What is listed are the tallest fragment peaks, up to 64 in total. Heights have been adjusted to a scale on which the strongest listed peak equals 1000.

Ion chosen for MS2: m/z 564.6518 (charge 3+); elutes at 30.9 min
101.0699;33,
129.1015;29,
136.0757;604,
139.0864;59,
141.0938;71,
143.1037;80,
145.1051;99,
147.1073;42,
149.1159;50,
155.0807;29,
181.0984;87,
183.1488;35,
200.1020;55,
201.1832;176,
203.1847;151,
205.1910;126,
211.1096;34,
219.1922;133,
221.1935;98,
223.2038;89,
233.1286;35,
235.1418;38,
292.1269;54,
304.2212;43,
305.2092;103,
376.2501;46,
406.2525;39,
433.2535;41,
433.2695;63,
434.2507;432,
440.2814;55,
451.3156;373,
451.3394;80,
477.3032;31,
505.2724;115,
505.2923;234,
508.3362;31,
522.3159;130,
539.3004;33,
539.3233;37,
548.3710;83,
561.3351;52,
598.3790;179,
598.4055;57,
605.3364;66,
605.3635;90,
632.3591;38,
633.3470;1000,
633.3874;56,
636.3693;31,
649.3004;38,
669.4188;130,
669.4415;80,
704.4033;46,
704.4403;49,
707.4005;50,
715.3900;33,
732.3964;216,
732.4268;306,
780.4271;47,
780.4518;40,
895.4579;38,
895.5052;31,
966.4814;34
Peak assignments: 633.3470 b3, 136.0757 immonium Y, 434.2507 b1, 451.3156 y1, 732.4268 b4, 505.2923 b2, 598.3790 y2, 669.4188 y3, 305.2092 intact tag, 605.3635 a3, 200.1020 internal AQ, 292.1269 internal YQ, 780.4518 y4-NH3, 406.2525 a1, 101.0699 immonium Q, 715.3900 b4-NH3, 477.3032 a2
ID: [+304.2054]-EAQVYQAFK[+304.2054] (very strong, 99%)
Mods: an iTRAQ 8-plex tag on the N-terminus and an iTRAQ 8-plex tag on K9
Molecular formula: C64[13C]14H122N18[15N]2O21
Error: -9.9 ppm
Explained intensity: 54%
Protein match: Succinate--CoA ligase [ADP-forming] subunit beta, mitochondrial (SUCLG2, A0ABI7W6B3)
Taxon: Felis catus
Order not shown by the fragments: Y5-Q6

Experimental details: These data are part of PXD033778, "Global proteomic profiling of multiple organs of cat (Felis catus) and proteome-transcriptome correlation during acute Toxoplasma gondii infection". organism=Felis catus. Experimental condition: time: 7 days post-infection. Protein digestion was performed with trypsin. Instrument = TripleTOF 5600.